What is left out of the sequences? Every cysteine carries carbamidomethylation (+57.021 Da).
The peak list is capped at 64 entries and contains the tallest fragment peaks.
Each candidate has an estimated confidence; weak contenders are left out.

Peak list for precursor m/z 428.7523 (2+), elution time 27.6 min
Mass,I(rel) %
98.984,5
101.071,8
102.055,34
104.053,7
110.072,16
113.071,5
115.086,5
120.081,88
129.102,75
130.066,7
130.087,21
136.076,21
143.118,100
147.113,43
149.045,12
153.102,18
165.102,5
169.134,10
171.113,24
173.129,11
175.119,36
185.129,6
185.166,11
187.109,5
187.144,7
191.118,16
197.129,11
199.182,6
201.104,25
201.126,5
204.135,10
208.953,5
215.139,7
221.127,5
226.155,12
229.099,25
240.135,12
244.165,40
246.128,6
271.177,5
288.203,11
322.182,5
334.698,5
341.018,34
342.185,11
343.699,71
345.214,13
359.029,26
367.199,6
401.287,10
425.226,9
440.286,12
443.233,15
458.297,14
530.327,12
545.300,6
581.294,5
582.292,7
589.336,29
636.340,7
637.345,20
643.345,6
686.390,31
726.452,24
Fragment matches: 147.113 = y1; 244.165 = y2; 345.214 = y3; 458.297 = y4; 589.336 = y5; 686.390 = y6; 343.699 = y6^2; 171.113 = b2; 129.102 = y1-H2O; 130.087 = y1-NH3; 226.155 = y2-H2O; 440.286 = y4-H2O; 334.698 = y6-H2O^2; 153.102 = b2-H2O; 143.118 = a2; 342.185 = PML internal; 443.233 = PMLT internal; 104.053 = Imm-M
Call: AVPMLTPK
Confidence: 0.99
Mods: none
Calculated monoisotopic mass: 855.4888 Da
Source protein: LIM and calponin homology domains-containing protein 1 (LIMCH1, Q9UPQ0)
Location: 532-539
Organism: Homo sapiens
Measured neutral mass: 855.490 Da
Residues the ladder does not order: A1-V2

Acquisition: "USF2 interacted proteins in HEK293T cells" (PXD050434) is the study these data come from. Sample species: Homo sapiens. Recorded for this sample: strain: HEK293T; material: cells; genotype: overexpression of GFP-USF2; treatment: GFP-Trap pull-down (bait GFP-USF2); extract: GFP-Trap eluate. The protease here was trypsin. Precursors were fragmented using HCD; instrument: Orbitrap Exploris 240.